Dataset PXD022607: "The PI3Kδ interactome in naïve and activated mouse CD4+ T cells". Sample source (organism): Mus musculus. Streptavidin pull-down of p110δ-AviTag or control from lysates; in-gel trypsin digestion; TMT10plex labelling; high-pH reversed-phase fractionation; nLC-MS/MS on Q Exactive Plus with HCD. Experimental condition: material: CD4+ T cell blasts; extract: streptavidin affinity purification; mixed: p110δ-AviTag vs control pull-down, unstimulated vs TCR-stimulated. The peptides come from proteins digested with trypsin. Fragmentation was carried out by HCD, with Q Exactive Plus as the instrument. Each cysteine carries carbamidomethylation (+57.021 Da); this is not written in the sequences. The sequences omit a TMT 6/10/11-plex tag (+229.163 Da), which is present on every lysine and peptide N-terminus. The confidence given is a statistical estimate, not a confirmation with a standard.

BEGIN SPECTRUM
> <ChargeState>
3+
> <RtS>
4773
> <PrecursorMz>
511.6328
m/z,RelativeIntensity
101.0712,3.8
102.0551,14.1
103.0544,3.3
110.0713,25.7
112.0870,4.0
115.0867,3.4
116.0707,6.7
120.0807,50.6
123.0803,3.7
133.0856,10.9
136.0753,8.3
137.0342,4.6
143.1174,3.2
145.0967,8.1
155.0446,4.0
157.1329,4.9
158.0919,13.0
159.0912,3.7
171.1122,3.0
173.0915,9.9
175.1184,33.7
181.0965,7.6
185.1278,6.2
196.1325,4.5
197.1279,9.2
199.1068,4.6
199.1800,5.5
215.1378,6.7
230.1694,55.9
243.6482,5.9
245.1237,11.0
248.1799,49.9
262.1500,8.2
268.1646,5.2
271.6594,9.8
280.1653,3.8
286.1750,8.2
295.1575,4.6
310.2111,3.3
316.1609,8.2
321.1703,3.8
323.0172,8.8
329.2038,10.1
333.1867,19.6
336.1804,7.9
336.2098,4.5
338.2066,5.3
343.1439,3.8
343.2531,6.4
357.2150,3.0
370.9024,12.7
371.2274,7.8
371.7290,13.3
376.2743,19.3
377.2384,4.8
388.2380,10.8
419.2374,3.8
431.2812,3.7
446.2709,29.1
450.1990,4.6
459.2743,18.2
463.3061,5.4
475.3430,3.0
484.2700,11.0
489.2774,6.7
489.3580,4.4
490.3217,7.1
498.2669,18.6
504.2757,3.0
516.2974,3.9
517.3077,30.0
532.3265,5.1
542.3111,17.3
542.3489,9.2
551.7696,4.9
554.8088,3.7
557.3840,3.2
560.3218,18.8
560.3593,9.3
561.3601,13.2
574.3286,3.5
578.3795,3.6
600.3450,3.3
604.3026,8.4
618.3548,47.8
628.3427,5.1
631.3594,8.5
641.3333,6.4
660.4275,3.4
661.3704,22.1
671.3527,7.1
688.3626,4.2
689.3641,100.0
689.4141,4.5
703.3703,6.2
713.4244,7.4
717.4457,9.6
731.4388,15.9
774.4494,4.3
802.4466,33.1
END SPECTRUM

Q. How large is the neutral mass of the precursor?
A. 1531.877 Da, i.e. (m/z − 1.00728) × 3.

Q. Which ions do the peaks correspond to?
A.
| m/z | ion |
|---|---|
| 689.3641 | b(5) |
| 230.1694 | whole tag |
| 618.3548 | y(6) |
| 175.1184 | y(1) |
| 802.4466 | b(6) |
| 517.3077 | y(5) |
| 446.2709 | y(4) |
| 661.3704 | a(5) |
| 333.1867 | y(3) |
| 560.3218 | b(4) |
| 459.2743 | b(3) |
| 542.3111 | b(4)-H2O |
| 731.4388 | y(7) |
| 102.0551 | immonium E |
| 158.0919 | y(1)-NH3 |
| 245.1237 | y(2)-NH3 |
| 388.2380 | b(2) |
| 286.1750 | LTA internal |
| 262.1500 | y(2) |
| 316.1609 | y(3)-NH3 |
| 713.4244 | y(7)-H2O |
| 671.3527 | b(5)-H2O |
| 268.1646 | LTA-H2O internal |
| 532.3265 | a(4) |
| 774.4494 | a(6) |
| 112.0870 | immonium R-NH3 |
| 431.2812 | a(3) |
| 600.3450 | y(6)-H2O |
| 357.2150 | y(7)-H2O++ |

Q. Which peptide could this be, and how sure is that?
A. GTATELLTALASR
Conf.: 0.99
Not ruled out: none in contention

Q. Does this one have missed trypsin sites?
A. None present.

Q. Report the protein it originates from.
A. F-box/LRR-repeat protein 8 (Fbxl8, Q8CIG9), residues 87 to 99.

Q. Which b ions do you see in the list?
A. b2, b3, b4, b5 and b6.

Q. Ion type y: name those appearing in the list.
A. y1, y2, y3, y4, y5, y6 and y7.